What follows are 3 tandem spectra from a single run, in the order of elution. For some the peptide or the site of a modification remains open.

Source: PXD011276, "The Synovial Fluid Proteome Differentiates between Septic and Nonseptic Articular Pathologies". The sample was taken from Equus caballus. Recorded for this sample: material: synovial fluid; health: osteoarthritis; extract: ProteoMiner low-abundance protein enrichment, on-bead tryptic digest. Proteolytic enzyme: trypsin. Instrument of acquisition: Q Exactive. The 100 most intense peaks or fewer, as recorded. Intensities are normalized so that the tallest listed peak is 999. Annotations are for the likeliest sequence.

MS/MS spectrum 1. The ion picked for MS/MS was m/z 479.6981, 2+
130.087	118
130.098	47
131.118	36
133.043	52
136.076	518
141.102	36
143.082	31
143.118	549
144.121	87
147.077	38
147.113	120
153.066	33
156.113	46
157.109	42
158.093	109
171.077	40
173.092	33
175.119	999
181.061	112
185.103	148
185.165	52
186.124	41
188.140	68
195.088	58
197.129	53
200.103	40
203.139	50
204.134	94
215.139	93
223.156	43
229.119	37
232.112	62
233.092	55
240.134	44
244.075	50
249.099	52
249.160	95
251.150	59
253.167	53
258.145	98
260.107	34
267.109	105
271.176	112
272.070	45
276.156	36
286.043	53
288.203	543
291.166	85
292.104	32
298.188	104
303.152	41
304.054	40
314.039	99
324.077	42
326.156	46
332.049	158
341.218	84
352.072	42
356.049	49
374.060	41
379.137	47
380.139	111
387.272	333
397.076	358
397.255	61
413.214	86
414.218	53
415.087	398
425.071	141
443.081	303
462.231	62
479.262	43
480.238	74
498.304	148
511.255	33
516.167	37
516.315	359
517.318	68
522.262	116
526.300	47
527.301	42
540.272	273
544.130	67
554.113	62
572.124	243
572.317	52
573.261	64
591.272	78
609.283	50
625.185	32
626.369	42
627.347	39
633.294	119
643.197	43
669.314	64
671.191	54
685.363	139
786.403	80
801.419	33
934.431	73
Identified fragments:
m/z 175.12: y1+ +R
m/z 288.20: y2+ +I
m/z 387.27: y3+ +V
m/z 516.32: y4+ +E
m/z 669.31: y5+ +E(al)
m/z 443.08: b3+ +EC(cam)E(al)
m/z 572.12: b4+ +E
m/z 671.19: b5+ +V
m/z 157.11: y1-H2O+
m/z 158.09: y1-NH3+
m/z 271.18: y2-NH3+
m/z 498.30: y4-H2O+
m/z 326.16: y5-H2O++
m/z 272.07: b2-H2O+
m/z 425.07: b3-H2O+
m/z 554.11: b4-H2O+
m/z 415.09: a3+
m/z 544.13: a4+
m/z 643.20: a5+
m/z 133.04: immonium C(cam)
m/z 517.32: y4+ isotope
Peptide matches:
- EC(cam)EEVIR, carrying an aluminium ion in place of three protons (+23.958 Da) at an undetermined site, probability 90%

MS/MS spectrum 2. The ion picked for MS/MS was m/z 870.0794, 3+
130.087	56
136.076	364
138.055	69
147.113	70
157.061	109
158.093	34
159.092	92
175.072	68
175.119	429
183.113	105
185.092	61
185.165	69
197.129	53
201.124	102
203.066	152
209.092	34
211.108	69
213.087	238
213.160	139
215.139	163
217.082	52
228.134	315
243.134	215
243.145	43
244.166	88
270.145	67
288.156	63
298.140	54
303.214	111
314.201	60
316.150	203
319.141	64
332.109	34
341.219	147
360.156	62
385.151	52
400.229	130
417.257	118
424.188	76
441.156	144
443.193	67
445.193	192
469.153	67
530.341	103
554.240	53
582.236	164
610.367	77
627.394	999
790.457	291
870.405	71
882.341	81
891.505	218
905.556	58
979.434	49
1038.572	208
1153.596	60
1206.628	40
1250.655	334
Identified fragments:
m/z 175.12: y1+ +R
m/z 303.21: y2+ +K
m/z 417.26: y3+ +N
m/z 530.34: y4+ +L
m/z 627.39: y5+ +P
m/z 314.20: y5++
m/z 790.46: y6+ +Y
m/z 891.51: y7+ +T
m/z 1038.57: y8+ +F
m/z 1153.60: y9+ +D
m/z 1250.66: y10+ +P
m/z 203.07: b2+ +SD
m/z 316.15: b3+ +I
m/z 469.15: b4+ +E(al)
m/z 582.24: b5+ +I
m/z 882.34: b8+ +ENG
m/z 158.09: y1-NH3+
m/z 400.23: y3-NH3+
m/z 610.37: y5-NH3+
m/z 298.14: b3-H2O+
m/z 175.07: a2+
m/z 288.16: a3+
m/z 441.16: a4+
m/z 554.24: a5+
m/z 183.11: internal-IS-H2O
m/z 185.09: internal-PD-CO
m/z 201.12: internal-IS
m/z 213.09: internal-PD
m/z 215.14: internal-IE-CO
m/z 217.08: internal-SE
m/z 228.13: internal-LN
m/z 243.13: internal-IE
m/z 243.15: internal-NK
m/z 319.14: internal-NGF
m/z 360.16: internal-PDF
m/z 136.08: immonium Y
Peptide matches:
- SDIEIENGFISEPDFTYPLNKR with an aluminium ion in place of three protons (+23.958 Da); the site is not settled, probability 90%

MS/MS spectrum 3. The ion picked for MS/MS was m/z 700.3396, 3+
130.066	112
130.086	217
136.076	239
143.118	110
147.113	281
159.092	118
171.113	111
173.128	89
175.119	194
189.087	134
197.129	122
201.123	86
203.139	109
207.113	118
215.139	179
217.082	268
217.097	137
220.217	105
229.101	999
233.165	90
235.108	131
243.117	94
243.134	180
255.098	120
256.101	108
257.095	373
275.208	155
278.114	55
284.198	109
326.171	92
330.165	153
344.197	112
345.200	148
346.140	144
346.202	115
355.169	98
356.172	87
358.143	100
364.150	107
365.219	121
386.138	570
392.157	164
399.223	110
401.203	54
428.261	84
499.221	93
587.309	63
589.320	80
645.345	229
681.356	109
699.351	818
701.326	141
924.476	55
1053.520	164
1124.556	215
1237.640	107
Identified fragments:
m/z 147.11: y1+ +K
m/z 275.21: y2+ +K
m/z 681.36: y5+ +ENY
m/z 924.48: y7+ +DK
m/z 1053.52: y8+ +E
m/z 1124.56: y9+ +A
m/z 1237.64: y10+ +L
m/z 257.10: b2+ +C(pyrocam)L
m/z 386.14: b3+ +E
m/z 499.22: b4+ +L
m/z 130.09: y1-NH3+
m/z 229.10: a2+
m/z 358.14: a3+
m/z 189.09: internal-SE-CO
m/z 207.11: internal-FS-CO
m/z 215.14: internal-LE-CO
m/z 217.08: internal-SE
m/z 217.10: internal-FS-H2O
m/z 235.11: internal-FS
m/z 243.13: internal-LE
m/z 278.11: internal-NY
m/z 330.17: internal-SEL
m/z 346.14: internal-FSE-H2O
m/z 364.15: internal-FSE
m/z 401.20: internal-SELA
m/z 136.08: immonium Y
Peptide matches:
- C(pyrocam)LELFSELAEDKENYKK, probability 75%